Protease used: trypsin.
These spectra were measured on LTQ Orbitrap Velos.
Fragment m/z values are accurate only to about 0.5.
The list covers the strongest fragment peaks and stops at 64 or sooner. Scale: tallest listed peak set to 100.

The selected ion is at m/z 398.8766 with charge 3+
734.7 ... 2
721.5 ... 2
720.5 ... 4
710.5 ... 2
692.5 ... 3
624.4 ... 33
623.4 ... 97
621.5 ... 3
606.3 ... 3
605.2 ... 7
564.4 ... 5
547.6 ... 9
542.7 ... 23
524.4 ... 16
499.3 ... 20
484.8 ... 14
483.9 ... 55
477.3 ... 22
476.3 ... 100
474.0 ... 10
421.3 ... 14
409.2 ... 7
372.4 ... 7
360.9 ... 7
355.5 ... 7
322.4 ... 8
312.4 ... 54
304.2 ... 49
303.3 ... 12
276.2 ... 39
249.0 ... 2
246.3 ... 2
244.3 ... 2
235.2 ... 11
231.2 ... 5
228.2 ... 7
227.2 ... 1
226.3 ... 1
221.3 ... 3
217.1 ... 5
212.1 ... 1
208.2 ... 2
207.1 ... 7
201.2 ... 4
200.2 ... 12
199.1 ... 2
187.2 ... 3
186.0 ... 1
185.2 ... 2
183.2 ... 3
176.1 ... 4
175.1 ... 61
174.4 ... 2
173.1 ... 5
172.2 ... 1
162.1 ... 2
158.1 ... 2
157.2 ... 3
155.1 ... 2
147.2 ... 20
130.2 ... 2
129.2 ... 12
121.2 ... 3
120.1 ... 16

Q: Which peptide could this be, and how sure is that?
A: ELEISVYWR 90%

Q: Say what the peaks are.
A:
157.2: y1-H2O
175.1: y1
312.4: y4(2+)
372.4: b3
524.4: y3
623.4: y4
624.4: y4 13C
710.5: y5

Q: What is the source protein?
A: Serine/threonine-protein kinase N2 (Pkn2, Q8BWW9), residues 429 to 437.

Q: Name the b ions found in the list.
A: b3.

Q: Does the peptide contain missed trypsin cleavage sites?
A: No missed sites.

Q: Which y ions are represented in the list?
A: y1, y3, y4 and y5.